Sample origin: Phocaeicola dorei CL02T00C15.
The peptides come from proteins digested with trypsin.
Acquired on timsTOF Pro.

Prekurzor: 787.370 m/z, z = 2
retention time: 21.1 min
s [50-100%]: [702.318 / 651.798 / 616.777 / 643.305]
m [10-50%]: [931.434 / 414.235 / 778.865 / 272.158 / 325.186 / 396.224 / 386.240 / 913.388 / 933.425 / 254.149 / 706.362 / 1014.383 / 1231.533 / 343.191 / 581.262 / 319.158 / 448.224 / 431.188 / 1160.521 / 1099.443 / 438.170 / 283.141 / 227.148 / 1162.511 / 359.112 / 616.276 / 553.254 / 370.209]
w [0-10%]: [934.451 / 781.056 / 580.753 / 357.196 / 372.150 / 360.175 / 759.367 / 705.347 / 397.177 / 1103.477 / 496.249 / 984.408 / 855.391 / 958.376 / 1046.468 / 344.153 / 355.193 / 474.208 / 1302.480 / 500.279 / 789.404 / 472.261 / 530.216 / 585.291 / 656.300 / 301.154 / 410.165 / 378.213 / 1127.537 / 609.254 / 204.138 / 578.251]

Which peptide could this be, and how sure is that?
GITAAGGDPEKEEDGK 0.99

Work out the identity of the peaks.
204.138 [y2]; 319.158 [y3]; 705.347 [y6]; 931.434 [y8]; 1046.468 [y9]; 1103.477 [y10]; 1160.521 [y11]; 580.753 [y11(2+)]; 1231.533 [y12]; 616.276 [y12(2+)]; 651.798 [y13(2+)]; 702.318 [y14(2+)]; 272.158 [b3]; 414.235 [b5]; 643.305 [b8]; 301.154 [y3-H2O]; 254.149 [b3-H2O]; 325.186 [b4-H2O]; 396.224 [b5-H2O]; 386.240 [a5]; 778.865 [precursor-NH3(2+)]

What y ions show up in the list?
y2, y3, y6, y8, y9, y10, y11, y12, y13 and y14.

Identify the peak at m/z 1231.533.
At m/z 1231.533 the ion is y12, which denotes the last 12 residues (AGGDPEKEEDGK), charge 1+.

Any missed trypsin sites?
No cut occurred after K11, so the count is 1.